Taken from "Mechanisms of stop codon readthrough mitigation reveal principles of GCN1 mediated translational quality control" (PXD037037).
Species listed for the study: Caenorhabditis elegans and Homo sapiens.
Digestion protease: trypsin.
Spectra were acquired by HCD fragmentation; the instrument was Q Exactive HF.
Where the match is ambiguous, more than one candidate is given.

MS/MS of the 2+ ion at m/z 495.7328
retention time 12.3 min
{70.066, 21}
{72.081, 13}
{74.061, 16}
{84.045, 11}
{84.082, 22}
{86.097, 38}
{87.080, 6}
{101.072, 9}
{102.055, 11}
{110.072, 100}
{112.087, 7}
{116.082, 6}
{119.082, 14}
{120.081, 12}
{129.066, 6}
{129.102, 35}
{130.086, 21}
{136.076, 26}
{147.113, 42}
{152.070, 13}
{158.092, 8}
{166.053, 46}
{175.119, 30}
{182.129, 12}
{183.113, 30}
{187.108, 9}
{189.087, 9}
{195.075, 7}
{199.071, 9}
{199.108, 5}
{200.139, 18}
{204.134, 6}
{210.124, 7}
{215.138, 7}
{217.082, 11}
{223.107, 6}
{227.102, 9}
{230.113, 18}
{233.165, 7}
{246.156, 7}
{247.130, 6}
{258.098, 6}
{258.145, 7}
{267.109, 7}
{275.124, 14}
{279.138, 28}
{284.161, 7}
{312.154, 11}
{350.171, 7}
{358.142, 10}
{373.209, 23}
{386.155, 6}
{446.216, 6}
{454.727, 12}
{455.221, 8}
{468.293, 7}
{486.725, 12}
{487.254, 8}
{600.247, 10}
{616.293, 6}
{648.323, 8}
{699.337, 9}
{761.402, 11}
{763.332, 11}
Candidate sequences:
  QVM(+15.99)ENPEK | 99%
Theoretical neutral mass: 989.4488 Da
Error: +2.3 ppm
Share of listed intensity explained: 33%
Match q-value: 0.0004
Organism: Caenorhabditis elegans
Order not shown by the fragments: Q1-V2, P6-E7
Fragment annotation: y1 at 147.113, y1-H2O at 129.102, y3 at 373.209, imm(K-NH3) at 84.082, imm(P) at 70.066, y1-NH3 at 130.086, a2 at 200.139, imm(V) at 72.081, p-H2O^2 at 486.725, y6 at 763.332, imm(E-H2O) at 84.045, imm(E) at 102.055, b5-H2O at 600.247, b3-NH3 at 358.142, a1 at 101.072, y6-CH4SO at 699.337, y4 at 487.254, b2-H2O at 210.124, y2-H2O at 258.145, y5 at 616.293